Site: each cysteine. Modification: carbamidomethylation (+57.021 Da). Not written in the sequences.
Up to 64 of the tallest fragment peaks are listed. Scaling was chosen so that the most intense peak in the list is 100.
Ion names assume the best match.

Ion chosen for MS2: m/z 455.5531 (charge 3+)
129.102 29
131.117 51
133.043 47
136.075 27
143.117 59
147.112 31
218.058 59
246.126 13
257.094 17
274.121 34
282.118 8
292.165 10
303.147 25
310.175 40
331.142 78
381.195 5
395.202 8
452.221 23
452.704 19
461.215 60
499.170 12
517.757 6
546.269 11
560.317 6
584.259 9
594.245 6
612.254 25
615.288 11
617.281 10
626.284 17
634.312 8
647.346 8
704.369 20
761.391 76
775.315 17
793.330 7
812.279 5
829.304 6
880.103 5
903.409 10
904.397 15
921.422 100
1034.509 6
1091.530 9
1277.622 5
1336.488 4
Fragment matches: {"147.112": "y1 +K", "310.175": "y2 +Y", "560.317": "y4 +HL", "647.346": "y5 +S", "704.369": "y6 +G", "761.391": "y7 +G", "381.195": "y7^2", "921.422": "y8 +C", "461.215": "y8^2", "1034.509": "y9 +I", "517.757": "y9^2", "1091.530": "y10 +G", "546.269": "y10^2", "626.284": "y11^2 +C", "274.121": "b2 +IC", "331.142": "b3 +G", "129.102": "y1-H2O", "292.165": "y2-H2O", "903.409": "y8-H2O", "904.397": "y8-NH3", "452.704": "y8-NH3^2", "617.281": "y11-H2O^2", "246.126": "a2", "303.147": "a3", "218.058": "int. CG", "282.118": "int. GSH", "395.202": "int. GSHL", "133.043": "C(cam) immonium", "136.075": "Y immonium"}
Candidates:
1. ICGICGGSHLYK: 99%
Modified residues: only the fixed ones
Chemical formula: C58H93N17O17S2
Theoretical neutral mass: 1363.6377 Da
Mass error: -0.2 ppm
Backbone bonds with an ion: 10 of 11
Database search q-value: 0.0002
Organism: Mycolicibacterium smegmatis
Measured neutral mass: 1363.637 Da

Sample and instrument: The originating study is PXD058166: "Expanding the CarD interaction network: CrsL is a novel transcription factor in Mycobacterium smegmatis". The sample was taken from Mycolicibacterium smegmatis. Conditions of this sample: material: cells; genotype: wild type (untagged); time: stationary phase (24 h); medium: Middlebrook 7H9 with 0.2% glycerol and 0.05% Tween 80; extract: anti-FLAG immunoprecipitation eluate. The proteins had been digested by trypsin. Instrument: Orbitrap Fusion Lumos, HCD.